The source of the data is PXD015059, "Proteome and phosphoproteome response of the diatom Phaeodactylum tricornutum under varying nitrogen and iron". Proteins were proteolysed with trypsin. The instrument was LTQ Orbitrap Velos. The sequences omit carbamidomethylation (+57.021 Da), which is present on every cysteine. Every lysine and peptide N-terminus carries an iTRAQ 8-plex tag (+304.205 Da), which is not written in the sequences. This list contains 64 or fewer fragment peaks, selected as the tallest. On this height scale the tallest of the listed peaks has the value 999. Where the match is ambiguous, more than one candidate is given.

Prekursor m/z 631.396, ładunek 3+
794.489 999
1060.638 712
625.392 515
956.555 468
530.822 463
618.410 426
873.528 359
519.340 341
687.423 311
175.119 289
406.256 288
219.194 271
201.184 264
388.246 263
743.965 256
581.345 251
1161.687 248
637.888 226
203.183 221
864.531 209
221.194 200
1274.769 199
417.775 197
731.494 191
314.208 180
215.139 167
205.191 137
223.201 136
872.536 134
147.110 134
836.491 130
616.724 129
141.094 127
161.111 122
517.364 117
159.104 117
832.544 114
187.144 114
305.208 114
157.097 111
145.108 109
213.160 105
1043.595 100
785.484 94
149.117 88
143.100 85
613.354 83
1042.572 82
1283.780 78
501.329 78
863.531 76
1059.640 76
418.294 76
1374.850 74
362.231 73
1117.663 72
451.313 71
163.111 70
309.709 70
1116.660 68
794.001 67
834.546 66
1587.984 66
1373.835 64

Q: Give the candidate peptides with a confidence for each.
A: TIVLTPEQVKR (confidence 0.99)

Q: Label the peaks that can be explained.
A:
y1 175.119
y4 834.546
y4^2 417.775
y6 1060.638
y6^2 530.822
y7 1161.687
y7^2 581.345
y8 1274.769
y8^2 637.888
y9 1373.835
y9^2 687.423
y10^2 743.965
b1 406.256
b2 519.340
b3 618.410
b4 731.494
b5 832.544
b2-H2O 501.329
precursor-H2O^3 625.392
internal LT-CO 187.144
internal IV 213.160
internal LT 215.139
internal VLT 314.208
y9+i 1374.850

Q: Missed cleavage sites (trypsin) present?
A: 1; cleavage was missed after K10.

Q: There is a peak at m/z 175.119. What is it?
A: m/z 175.119 is y1: the last residue (R), charge 1+.

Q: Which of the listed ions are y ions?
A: y1, y4, y6, y7, y8, y9 and y10.

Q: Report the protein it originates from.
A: Photosystem II extrinsic protein V (psbV, A0T0C6), residues 44 to 54.